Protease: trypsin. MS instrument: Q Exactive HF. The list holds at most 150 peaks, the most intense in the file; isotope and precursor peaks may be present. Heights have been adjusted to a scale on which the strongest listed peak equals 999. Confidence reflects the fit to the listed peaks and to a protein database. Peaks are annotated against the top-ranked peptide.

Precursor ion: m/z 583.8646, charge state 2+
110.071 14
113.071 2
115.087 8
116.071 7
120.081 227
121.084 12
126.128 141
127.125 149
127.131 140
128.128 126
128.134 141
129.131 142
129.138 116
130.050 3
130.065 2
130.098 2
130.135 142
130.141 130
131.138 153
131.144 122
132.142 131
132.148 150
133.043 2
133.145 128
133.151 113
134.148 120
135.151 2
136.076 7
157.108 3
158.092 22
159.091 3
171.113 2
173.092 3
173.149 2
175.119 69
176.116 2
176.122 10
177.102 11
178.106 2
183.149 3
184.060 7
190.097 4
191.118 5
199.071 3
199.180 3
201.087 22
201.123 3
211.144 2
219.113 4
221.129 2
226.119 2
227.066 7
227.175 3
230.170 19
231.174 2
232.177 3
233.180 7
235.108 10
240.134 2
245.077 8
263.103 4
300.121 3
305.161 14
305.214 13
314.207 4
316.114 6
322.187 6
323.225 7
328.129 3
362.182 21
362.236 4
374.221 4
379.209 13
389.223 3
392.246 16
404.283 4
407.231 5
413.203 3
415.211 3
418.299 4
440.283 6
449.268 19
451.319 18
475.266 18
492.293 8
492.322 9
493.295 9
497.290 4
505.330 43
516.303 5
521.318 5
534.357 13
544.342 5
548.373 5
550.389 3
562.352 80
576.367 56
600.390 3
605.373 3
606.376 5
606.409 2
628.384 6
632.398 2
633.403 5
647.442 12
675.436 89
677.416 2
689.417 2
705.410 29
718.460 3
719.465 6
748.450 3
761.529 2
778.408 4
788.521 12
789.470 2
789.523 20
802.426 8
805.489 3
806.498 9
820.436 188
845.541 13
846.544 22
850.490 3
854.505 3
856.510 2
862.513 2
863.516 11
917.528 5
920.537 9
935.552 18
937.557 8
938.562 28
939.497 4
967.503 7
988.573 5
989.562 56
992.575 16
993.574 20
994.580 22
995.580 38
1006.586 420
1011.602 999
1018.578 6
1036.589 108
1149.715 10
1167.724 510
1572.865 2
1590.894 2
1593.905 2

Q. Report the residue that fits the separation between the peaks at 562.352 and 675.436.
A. A residue mass of 113.084, that of leucine or isoleucine (L/I), matches the observed gap of 113.084.

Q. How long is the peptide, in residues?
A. The peptide is 8 residues long.

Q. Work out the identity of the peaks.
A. 175.119 [y(1)+] | 322.187 [y(2)+] | 379.209 [y(3)+] | 492.293 [y(4)+] | 605.373 [y(5)+] | 718.460 [y(6)+] | 805.489 [y(7)+] | 362.236 [b(1)+] | 449.268 [b(2)+] | 562.352 [b(3)+] | 675.436 [b(4)+] | 788.521 [b(5)+] | 845.541 [b(6)+] | 157.108 [y(1)-H2O+] | 158.092 [y(1)-NH3+] | 305.161 [y(2)-NH3+] | 362.182 [y(3)-NH3+] | 475.266 [y(4)-NH3+] | 544.342 [b(3)-H2O+] | 534.357 [a(3)+] | 647.442 [a(4)+] | 120.081 [imm. F] | 305.214 [whole tag] | 126.128 [reporter ion] | 127.125 [reporter ion] | 127.131 [reporter ion] | 128.128 [reporter ion] | 128.134 [reporter ion] | 129.131 [reporter ion] | 129.138 [reporter ion] | 130.135 [reporter ion] | 130.141 [reporter ion] | 131.138 [reporter ion] | 131.144 [reporter ion] | 132.142 [reporter ion] | 132.148 [reporter ion] | 133.145 [reporter ion] | 133.151 [reporter ion] | 134.148 [reporter ion] | 135.151 [reporter ion] | 121.084 [imm. F isotope] | 176.122 [y(1)+ isotope]

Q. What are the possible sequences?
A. [TMTpro]-GSLILGFR [0.98]

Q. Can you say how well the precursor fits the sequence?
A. Calc. m/z 583.8645, error +0.2 ppm.

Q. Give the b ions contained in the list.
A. b1, b2, b3, b4, b5 and b6.